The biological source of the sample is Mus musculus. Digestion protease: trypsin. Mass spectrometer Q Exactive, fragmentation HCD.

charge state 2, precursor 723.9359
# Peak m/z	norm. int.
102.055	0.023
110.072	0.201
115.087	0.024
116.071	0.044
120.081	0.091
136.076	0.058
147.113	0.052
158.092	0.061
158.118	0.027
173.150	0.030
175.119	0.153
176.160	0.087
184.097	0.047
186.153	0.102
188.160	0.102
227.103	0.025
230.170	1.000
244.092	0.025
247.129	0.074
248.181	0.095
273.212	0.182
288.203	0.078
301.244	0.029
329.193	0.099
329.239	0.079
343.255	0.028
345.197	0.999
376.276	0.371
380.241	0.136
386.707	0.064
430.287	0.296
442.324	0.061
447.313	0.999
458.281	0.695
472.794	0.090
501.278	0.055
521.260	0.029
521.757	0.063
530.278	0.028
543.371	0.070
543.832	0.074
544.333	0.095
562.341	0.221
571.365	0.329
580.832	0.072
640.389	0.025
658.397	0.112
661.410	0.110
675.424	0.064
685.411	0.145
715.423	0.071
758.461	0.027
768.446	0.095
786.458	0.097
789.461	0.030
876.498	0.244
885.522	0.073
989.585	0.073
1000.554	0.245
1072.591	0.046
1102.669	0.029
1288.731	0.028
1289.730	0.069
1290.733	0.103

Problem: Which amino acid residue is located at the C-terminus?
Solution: K = lysine.

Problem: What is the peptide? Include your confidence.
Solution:
1. (tmt)-DIISQVDAK(tmt) [0.99]

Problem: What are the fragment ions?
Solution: intact tag at 230.170 | b1 at 345.197 | y2 at 447.313 | b2 at 458.281 | y1 at 376.276 | b3 at 571.365 | a2 at 430.287 | b7 at 1000.554 | y6 at 876.498 | y3 at 562.341 | b4 at 658.397 | y4 at 661.410 | b5 at 786.458 | y3-H2O at 544.333 | b5-H2O at 768.446 | y7 at 989.585 | b6 at 885.522 | parent-NH3²⁺ at 715.423 | a3 at 543.371 | y5 at 789.461 | y8 at 1102.669 | a5 at 758.461 | b4-H2O at 640.389